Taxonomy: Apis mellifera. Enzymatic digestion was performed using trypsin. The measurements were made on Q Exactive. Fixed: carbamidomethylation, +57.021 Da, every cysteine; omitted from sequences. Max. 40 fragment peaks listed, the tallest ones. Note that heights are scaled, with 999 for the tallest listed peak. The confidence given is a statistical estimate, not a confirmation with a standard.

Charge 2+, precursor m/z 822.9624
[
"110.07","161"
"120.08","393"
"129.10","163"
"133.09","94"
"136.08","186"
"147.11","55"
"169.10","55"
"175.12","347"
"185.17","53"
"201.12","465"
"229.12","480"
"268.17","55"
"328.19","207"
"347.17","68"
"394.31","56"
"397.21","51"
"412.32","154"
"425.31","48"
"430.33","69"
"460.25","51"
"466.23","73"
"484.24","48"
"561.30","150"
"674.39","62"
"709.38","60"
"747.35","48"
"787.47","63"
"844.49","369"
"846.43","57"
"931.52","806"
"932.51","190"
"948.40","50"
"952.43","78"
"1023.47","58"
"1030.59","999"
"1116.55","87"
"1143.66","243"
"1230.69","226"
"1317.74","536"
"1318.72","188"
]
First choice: DLVSSLVSGLLTIGDR (0.99)
PTMs: none
Formula: C71H125N19O25
Species: Apis mellifera
Precursor neutral mass: 1643.910 Da
Residues the ladder does not order: D1-L2, S5-L6, G14-D15
Assignments: 175.12 y1+ | 347.17 y3+ | 460.25 y4+ | 561.30 y5+ | 674.39 y6+ | 787.47 y7+ | 844.49 y8+ | 931.52 y9+ | 1030.59 y10+ | 1230.69 y12+ | 1317.74 y13+ | 229.12 b2+ | 328.19 b3+ | 397.21 b4-H2O+ | 484.24 b5-H2O+ | 201.12 a2+